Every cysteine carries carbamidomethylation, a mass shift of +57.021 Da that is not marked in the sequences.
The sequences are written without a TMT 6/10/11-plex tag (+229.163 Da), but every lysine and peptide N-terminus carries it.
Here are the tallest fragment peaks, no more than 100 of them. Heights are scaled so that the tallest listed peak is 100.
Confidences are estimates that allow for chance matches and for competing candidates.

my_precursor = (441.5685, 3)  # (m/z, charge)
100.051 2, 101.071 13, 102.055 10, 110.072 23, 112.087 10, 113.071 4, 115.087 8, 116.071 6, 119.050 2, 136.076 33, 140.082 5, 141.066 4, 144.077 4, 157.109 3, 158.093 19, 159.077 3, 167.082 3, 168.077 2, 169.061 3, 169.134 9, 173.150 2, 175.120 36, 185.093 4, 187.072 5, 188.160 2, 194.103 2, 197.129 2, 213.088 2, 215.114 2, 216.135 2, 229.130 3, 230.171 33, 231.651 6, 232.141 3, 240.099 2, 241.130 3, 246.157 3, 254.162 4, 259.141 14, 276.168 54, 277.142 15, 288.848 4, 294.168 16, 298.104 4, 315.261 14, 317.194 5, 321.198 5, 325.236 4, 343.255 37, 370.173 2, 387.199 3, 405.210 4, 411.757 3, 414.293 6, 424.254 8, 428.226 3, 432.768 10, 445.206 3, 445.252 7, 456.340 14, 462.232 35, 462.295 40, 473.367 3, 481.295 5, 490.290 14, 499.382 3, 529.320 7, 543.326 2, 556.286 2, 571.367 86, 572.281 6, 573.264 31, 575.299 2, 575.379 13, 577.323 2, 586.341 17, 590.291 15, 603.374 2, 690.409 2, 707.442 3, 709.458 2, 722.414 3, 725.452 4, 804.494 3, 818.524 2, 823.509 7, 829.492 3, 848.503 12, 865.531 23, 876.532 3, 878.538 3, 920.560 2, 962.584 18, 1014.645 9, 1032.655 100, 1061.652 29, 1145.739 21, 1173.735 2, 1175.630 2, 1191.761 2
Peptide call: IADGYEQAAR
Estimated probability: 99%
Elemental formula: C54[13C]4H92N15[15N]O19
Theoretical neutral mass: 1321.6829 Da
Mass error: +0.6 ppm
Share of listed intensity explained: 25%
Backbone bonds with an ion: 8 of 9
Precursor neutral mass: 1321.684 Da
Residues the ladder does not order: Y5-E6
Fragment assignments: b1 = 343.255, y1 = 175.120, intact tag = 230.171, Imm-Y = 136.076, y1-NH3 = 158.093, b4 = 586.341, a1 = 315.261, Imm-Q = 101.071, Imm-E = 102.055, Imm-R-NH3 = 112.087, y4 = 445.252, b3 = 529.320, b2 = 414.293, y3 = 317.194, y4-NH3 = 428.226, y1-H2O = 157.109, y2 = 246.157, y2-NH3 = 229.130, y5-H2O = 556.286

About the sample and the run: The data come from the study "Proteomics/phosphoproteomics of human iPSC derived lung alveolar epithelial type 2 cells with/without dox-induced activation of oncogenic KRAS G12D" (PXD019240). Sample from Homo sapiens. Experimental condition: strain: iPSC line with NKX2-1 GFP and SFTPC tdTomato reporters; material: iPSC-derived alveolar epithelial type 2 cells; genotype: doxycycline-inducible KRAS G12D in AAVS1; extract: whole proteome; tmt mix: doxycycline vs vehicle. Proteins were subjected to digestion with trypsin. For these measurements the instrument was Q Exactive HF-X. Where isotope peaks gave a fragment's charge, it was converted to its singly charged m/z.